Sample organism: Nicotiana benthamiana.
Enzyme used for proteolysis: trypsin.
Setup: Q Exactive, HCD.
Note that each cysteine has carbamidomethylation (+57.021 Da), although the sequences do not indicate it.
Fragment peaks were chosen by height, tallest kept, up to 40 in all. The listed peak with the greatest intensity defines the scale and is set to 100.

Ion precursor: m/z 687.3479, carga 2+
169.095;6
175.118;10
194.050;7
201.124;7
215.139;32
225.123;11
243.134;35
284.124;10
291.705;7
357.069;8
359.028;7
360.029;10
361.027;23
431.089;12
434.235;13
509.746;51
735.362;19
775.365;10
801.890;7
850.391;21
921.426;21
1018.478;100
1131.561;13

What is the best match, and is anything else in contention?
EILPADSVDSATR
Posterior probability: 0.99

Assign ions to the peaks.
169.10 int PA, 175.12 y1, 215.14 a2, 225.12 b2-18, 243.13 b2, 284.12 int PAD, 434.24 y4, 509.75 y10^2, 735.36 y7, 850.39 y8, 921.43 y9, 1018.48 y10, 1131.56 y11

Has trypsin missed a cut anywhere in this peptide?
No.